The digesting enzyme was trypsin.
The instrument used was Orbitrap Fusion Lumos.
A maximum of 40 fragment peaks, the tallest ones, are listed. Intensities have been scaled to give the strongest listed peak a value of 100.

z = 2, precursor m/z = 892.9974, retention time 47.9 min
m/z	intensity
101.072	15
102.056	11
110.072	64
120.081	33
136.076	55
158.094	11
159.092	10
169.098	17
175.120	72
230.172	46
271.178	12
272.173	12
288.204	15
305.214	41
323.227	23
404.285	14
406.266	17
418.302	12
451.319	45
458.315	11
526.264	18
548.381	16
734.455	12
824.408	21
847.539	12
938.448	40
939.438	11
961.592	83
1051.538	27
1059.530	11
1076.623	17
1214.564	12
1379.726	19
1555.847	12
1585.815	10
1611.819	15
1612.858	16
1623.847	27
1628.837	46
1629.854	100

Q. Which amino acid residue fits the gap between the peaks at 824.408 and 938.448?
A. The difference is 114.040, which corresponds to asparagine (N), residue mass 114.043.

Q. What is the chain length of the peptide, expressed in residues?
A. Number of residues: 13.

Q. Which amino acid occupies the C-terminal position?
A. Arginine, i.e. R.

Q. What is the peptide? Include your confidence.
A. [TMTpro]-TSSEDNLYLAVLR (prob. 99%)

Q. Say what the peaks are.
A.
immonium E	102.056
immonium Y	136.076
y1-17	158.094
y1	175.120
y2-17	271.178
y2	288.204
whole tag	305.214
b1	406.266
y4	458.315
y6	734.455
b5	824.408
y7	847.539
b6	938.448
y8	961.592
b7	1051.538
y9	1076.623
b8	1214.564
y12	1379.726

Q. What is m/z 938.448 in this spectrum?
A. The identity of the m/z 938.448 peak is b6: the first 6 residues (TSSEDN), charge 1+.